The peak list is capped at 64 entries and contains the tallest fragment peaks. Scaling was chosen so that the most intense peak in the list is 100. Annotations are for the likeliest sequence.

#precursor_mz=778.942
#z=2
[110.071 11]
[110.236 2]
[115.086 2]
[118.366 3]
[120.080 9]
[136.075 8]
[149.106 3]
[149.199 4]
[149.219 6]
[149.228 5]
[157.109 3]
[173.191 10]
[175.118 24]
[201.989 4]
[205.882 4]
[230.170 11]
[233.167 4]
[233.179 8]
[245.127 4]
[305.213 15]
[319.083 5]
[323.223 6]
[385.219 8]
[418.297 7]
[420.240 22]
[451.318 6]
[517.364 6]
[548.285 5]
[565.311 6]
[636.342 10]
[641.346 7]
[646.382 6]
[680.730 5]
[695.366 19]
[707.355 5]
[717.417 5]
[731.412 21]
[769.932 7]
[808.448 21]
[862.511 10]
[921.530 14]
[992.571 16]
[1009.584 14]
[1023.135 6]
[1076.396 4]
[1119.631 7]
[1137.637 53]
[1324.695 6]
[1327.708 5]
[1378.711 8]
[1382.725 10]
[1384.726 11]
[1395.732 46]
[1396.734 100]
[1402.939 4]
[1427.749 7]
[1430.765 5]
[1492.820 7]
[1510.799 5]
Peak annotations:
120.080  imm(F)
136.075  imm(Y)
157.109  y1-H2O
175.118  y1
305.213  tag ion
385.219  y4-NH3
420.240  b1
548.285  y5-NH3
565.311  y5
636.342  y6
695.366  b3
769.932  precursor-H2O²⁺
808.448  b4
862.511  y8
921.530  b5
992.571  b6
1009.584  y9
1137.637  y10
First choice: [TMTpro]-DQFIIAYGGLR
Confidence in the match: very high
Runners-up: -
Theoretical neutral mass: 1555.8683 Da | Bond coverage: 7 of 10 | Measured neutral mass: 1555.869 Da

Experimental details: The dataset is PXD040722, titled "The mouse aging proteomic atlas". Sample source (organism): Mus musculus. Experimental condition: strain: C57BL/6J; genotype: wild type; mixed in run: ages 6, 15, 24 and 30 months. The enzyme used for digestion was trypsin. Recorded on Orbitrap Fusion Lumos.